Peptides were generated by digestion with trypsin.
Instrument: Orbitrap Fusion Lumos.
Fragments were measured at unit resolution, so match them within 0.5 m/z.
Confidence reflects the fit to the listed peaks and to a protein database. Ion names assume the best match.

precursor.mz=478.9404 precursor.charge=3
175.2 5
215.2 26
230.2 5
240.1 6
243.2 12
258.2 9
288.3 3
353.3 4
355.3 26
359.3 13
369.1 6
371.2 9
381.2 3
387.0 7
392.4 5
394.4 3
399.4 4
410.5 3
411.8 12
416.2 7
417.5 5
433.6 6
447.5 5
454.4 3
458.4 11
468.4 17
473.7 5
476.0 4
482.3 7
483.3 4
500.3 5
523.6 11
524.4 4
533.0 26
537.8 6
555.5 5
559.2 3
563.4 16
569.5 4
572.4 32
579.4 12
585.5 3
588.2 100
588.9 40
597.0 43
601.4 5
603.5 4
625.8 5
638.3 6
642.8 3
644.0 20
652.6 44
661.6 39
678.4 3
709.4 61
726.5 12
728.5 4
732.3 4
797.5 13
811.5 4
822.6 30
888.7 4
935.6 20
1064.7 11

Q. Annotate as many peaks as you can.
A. y1 at 175.2 | y2 at 288.3 | y3 at 359.3 | y4 at 458.4 | y5 at 572.4 | y6 at 709.4 | y6(2+) at 355.3 | y7 at 822.6 | y7(2+) at 411.8 | y8 at 935.6 | y8(2+) at 468.4 | y9 at 1064.7 | y9(2+) at 533.0 | y10(2+) at 597.0 | y11(2+) at 661.6 | b2 at 243.2 | b3 at 371.2 | b4 at 500.3 | b6 at 726.5 | y11-H2O(2+) at 652.6 | b3-H2O at 353.3 | b4-H2O at 482.3 | a2 at 215.2

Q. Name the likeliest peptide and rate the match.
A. LEQELLHNVALR 0.99

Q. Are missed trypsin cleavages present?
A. None present.

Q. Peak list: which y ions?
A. y1, y2, y3, y4, y5, y6, y7, y8, y9, y10 and y11.

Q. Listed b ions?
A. b2, b3, b4 and b6.